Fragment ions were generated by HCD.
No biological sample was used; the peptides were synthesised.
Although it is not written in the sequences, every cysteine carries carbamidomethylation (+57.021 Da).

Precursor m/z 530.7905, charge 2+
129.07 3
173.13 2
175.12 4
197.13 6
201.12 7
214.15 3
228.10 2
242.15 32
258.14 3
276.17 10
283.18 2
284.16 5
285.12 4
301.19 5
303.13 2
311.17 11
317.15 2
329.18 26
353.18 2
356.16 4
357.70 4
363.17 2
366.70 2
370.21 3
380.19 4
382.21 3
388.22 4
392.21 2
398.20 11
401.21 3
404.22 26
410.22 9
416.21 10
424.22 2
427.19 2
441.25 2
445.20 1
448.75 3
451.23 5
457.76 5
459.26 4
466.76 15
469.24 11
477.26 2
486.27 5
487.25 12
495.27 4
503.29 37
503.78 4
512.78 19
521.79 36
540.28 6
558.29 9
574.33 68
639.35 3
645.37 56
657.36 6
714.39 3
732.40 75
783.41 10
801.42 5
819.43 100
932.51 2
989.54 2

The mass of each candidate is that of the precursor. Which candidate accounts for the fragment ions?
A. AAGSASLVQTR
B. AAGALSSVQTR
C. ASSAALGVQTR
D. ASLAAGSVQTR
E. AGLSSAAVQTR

E fits best.

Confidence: almost certain, 99%
Ion assignments: y1 (175.12), y2 (276.17), y3 (404.22), y4 (503.29), y5 (574.33), y6 (645.37), y7 (732.40), y7²⁺ (366.70), y8 (819.43), y8²⁺ (410.22), y9 (932.51), y9²⁺ (466.76), y10 (989.54), y10²⁺ (495.27), b2 (129.07), b3 (242.15), b4 (329.18), b5 (416.21), b6 (487.25), b7 (558.29), b8 (657.36), y4-NH3 (486.27), y7-H2O (714.39), y7-H2O²⁺ (357.70), y8-H2O (801.42), y8-H2O²⁺ (401.21), y9-H2O²⁺ (457.76), b4-H2O (311.17), b5-H2O (398.20), b6-H2O (469.24), b7-H2O (540.28), b8-H2O (639.35), a3 (214.15), a4 (301.19), a5 (388.22), a6 (459.26), parent-H2O²⁺ (521.79), int(LS-CO) (173.13), int(LS) (201.12), int(GLS) (258.14), int(SSAA) (317.15), int(AAVQ) (370.21)